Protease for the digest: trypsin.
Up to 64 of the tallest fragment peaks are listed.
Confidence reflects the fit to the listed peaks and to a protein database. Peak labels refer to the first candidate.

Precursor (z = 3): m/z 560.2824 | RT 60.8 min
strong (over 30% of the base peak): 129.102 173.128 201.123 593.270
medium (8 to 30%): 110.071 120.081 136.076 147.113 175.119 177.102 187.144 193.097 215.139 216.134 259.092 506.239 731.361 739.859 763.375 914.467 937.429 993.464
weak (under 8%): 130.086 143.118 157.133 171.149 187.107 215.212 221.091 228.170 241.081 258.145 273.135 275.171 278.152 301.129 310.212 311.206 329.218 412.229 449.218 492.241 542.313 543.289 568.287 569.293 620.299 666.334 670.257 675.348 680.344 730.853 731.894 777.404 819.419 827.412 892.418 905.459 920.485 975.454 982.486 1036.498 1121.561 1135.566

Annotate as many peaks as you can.
147.113,y1
278.152,y2
449.218,y4
506.239,y5
593.270,y6
763.375,y8
892.418,y9
993.464,y10
1121.561,y11
739.859,y14^2
201.123,b2
129.102,y1-H2O
130.086,y1-NH3
975.454,y10-H2O
666.334,y13-H2O^2
730.853,y14-H2O^2
173.128,a2
228.170,VK internal
241.081,EE-H2O internal
258.145,GIS internal
259.092,EE internal
731.361,y14-H2O^2 iso1

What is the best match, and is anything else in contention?
SLEEVKTEGISGGNMK, firm
Further peaks fit a co-eluting peptide: SKITIVVC[+57.0215]DHIHQK/3 at m/z 559.98, with b2 216.134, y2 275.171, b3 329.218, y3 412.229, y6 777.404, y7 937.429, y8 1036.498, y9 1135.566